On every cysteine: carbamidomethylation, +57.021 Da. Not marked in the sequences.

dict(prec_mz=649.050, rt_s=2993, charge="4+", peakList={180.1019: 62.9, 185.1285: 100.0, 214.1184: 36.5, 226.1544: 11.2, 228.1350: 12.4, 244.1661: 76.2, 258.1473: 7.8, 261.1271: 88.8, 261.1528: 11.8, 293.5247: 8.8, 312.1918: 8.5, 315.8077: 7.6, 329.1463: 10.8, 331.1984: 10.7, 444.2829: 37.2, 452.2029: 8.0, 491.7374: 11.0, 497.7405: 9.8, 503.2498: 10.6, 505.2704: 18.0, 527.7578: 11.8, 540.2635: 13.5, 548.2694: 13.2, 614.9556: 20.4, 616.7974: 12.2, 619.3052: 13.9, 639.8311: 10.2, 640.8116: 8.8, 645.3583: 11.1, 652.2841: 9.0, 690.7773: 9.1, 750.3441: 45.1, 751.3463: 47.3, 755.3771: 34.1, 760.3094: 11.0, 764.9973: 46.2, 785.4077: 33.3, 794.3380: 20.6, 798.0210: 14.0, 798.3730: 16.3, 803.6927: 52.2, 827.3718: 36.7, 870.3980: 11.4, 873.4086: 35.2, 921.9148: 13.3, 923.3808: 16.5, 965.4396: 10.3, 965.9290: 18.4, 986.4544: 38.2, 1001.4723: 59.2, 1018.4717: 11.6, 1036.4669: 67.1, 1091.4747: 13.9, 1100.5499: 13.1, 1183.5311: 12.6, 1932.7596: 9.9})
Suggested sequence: IAVQN[Deamidated]HSSETCQHVSEPEDLSPK - 0.65 or IAVQNHSSETCQ[Deamidated]HVSEPEDLSPK - 0.15 or IAVQ[Deamidated]NHSSETCQHVSEPEDLSPK - 0.15
Observed mass: 2592.171 Da
Peak identities (best match):
| m/z | ion |
|---|---|
| 185.13 | b2 |
| 226.15 | y2-H2O |
| 244.17 | y2 |
| 331.20 | y3 |
| 444.28 | y4 |
| 619.31 | y11(2+) |
| 785.41 | y7 |
| 803.69 | y21(3+) |
| 827.37 | y22(3+) |
| 921.91 | y16(2+) |
| 965.44 | y17(2+) |
| 1001.47 | y9 |
| 1091.47 | y19(2+) |
| 1100.55 | y10 |

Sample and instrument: Organism of origin: Homo sapiens. Sample details: material: erythroid cells differentiated from umbilical cord blood; fraction: SCX fraction 3; method: label-free, Q Exactive. The experiment used HCD for fragmentation.